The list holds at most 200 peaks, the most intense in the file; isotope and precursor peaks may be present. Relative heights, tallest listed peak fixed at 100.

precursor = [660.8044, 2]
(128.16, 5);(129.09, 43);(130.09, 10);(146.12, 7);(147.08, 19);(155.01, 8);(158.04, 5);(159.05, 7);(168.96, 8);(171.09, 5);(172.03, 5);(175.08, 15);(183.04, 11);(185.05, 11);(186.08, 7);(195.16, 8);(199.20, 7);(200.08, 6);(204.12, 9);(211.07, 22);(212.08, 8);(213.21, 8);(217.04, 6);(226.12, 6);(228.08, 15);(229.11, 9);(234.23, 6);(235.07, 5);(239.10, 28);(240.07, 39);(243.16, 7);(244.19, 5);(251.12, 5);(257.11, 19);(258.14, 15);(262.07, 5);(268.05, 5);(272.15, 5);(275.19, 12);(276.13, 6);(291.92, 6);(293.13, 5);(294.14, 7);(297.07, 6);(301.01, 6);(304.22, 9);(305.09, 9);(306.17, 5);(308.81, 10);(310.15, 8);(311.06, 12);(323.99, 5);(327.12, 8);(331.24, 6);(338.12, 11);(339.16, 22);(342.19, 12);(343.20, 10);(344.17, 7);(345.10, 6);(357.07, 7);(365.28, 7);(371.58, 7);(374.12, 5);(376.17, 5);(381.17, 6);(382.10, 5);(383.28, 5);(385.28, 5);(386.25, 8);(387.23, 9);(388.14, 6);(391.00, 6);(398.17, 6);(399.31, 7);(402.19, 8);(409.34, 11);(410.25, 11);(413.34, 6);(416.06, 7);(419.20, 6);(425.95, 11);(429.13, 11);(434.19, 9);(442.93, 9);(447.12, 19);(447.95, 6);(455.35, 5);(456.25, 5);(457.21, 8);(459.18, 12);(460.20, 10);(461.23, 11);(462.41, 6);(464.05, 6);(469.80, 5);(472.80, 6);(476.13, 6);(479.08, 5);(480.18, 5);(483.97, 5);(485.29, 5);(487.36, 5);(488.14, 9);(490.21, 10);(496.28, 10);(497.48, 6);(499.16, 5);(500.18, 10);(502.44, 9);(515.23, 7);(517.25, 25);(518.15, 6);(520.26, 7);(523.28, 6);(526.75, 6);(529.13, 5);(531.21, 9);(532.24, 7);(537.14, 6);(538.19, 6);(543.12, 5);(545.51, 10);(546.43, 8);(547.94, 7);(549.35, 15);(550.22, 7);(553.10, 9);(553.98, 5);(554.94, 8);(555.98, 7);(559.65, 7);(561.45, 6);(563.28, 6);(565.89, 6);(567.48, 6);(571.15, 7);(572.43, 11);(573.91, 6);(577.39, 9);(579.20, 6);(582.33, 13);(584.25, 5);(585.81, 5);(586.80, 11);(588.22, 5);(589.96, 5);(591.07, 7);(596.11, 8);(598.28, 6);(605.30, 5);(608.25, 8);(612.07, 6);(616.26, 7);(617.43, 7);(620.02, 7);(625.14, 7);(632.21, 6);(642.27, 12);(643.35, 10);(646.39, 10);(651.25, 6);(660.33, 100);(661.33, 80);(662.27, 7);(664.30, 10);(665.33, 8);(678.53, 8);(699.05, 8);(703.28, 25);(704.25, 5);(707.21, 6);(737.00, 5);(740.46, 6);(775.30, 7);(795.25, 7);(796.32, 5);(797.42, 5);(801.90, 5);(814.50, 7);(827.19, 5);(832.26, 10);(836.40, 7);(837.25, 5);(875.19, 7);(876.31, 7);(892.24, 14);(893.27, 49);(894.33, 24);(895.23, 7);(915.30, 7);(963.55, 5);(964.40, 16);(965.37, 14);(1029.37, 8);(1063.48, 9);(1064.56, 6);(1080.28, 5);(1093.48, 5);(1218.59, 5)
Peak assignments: 129.09 y1-H2O, 517.25 y5, 703.28 y6, 211.07 b2-NH3, 147.08 y1, 257.11 y2-H2O, 228.08 b2, 275.19 y2, 342.19 b3, 461.23 a4, 460.20 y4, 1029.37 b9-NH3, 159.05 imm W, 518.15 y5 M+1, 704.25 y6 M+1, 1093.48 y9
Leading candidate: LNNM(ox)EWGGQQK
Reliability: near certain, 99%
Modified residues: oxidation on M4 | Formula: C55H85N17O19S | Theoretical neutral mass: 1319.5928 Da | Error: +1.1 ppm | Bond coverage: 7 of 10 | Source protein: Pericentriolar material 1 protein (Pcm1, Q9R0L6) | Position in protein: 29-39 | Species: Mus musculus | Order taken from the database: L1-N2, M4-E5, G8-Q9

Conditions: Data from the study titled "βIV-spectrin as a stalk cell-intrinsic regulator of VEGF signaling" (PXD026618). The sample derives from Mus musculus. Acquisition instrument: Orbitrap Fusion Lumos. Fragments were measured at unit resolution, so match them within 0.5 m/z.